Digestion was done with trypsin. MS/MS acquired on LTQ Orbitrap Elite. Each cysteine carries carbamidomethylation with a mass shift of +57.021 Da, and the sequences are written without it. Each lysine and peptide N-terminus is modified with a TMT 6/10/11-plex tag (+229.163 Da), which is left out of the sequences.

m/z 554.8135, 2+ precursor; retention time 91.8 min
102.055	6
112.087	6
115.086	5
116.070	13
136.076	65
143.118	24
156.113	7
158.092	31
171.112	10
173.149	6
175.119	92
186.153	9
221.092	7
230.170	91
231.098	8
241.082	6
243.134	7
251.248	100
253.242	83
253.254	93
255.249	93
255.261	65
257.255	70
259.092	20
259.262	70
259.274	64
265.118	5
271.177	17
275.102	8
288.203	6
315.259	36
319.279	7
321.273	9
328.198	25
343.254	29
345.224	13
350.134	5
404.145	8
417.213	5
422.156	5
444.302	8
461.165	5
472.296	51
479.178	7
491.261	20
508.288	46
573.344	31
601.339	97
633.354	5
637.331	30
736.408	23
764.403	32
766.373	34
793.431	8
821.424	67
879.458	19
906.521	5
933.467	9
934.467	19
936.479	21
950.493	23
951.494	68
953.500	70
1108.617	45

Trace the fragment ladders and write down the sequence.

The precursor has m/z 554.8135 and charge 2+, which gives a neutral mass of 1107.612 Da.

Take water plus a proton (19.018) as the start and read the y series from the C-terminus:
y1 175.119: +156.101 = R
y2 288.203: +113.084 = L/I
y3 345.224: +57.021 = G
y4 508.288: +163.064 = Y
y5 637.331: +129.043 = E
y6 766.373: +129.042 = E
Between the last y ion and the whole peptide (MH+): 342.25 = L/I with the terminal +229.16

b ladder, starting at 1.007 for a proton, read from the N-terminus:
b1 343.254: +342.247 = L/I with the terminal +229.16
b2 472.296: +129.042 = E
b3 601.339: +129.043 = E
b4 764.403: +163.064 = Y
b5 821.424: +57.021 = G
Whole peptide (MH+, less water) minus the last b ion: 269.19 = a gap, perhaps L/I + R

Assigned peptide IEEYGIR, theoretical mass 1107.613 Da. These steps cannot tell L from I.

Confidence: 99%
Peak labels:
175.119  y1
288.203  y2
345.224  y3
508.288  y4
637.331  y5
766.373  y6
343.254  b1
472.296  b2
601.339  b3
764.403  b4
821.424  b5
158.092  y1-NH3
271.177  y2-NH3
328.198  y3-NH3
491.261  y4-NH3
315.259  a1
444.302  a2
573.344  a3
736.408  a4
793.431  a5
1108.617  precursor
350.134  internal EYG
404.145  internal EEY-H2O
422.156  internal EEY
479.178  internal EEYG
102.055  E immonium
112.087  R-NH3 immonium
136.076  Y immonium
230.170  intact tag